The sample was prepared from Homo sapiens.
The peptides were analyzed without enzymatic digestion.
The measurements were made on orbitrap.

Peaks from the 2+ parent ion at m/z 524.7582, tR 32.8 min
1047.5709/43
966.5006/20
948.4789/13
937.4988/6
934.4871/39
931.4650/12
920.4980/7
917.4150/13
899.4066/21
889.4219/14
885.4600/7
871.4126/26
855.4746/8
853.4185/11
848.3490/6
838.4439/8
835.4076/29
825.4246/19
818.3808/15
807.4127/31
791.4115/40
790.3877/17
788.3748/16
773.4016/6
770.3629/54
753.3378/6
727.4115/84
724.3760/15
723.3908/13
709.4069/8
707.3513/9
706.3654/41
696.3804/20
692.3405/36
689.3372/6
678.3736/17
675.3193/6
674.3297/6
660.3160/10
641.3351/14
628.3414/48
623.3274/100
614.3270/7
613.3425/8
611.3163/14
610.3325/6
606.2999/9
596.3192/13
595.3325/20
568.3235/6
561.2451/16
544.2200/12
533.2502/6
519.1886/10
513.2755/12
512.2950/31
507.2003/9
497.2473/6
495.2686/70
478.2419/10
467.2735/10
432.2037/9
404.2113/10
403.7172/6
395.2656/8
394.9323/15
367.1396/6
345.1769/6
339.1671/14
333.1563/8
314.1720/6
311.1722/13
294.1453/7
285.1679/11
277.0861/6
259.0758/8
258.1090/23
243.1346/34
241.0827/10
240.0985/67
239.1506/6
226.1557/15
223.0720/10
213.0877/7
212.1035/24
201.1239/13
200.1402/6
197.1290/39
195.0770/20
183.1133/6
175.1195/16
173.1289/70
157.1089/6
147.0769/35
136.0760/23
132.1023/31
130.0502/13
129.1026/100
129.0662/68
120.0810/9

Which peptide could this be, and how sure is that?
EQVRQM[+15.9949]EI
Certainty: secure

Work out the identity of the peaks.
y1: 132.10
b2-H2O: 240.10
b2-NH3: 241.08
y2-H2O: 243.13
b2: 258.11
b3-H2O: 339.17
internal RQM[+15.9949]: 432.20
b4-H2O: 495.27
internal QVRQ: 512.30
b4: 513.28
internal RQM[+15.9949]E: 561.25
a5: 613.34
b5-H2O: 623.33
y5-CH4SO: 628.34
b5: 641.34
y5-H2O: 674.33
y5-NH3: 675.32
y5: 692.34
b6-CH4SO: 724.38
y6-CH4SO: 727.41
b6-H2O: 770.36
y6-H2O: 773.40
b6: 788.37
y6: 791.41
b7-CH4SO: 853.42
y7-CH4SO: 855.47
a7: 889.42
b7-H2O: 899.41
b7: 917.42

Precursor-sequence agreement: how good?
Calculated m/z: 524.7582; error: 0.0 ppm.

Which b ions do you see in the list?
b2, b4, b5, b6 and b7.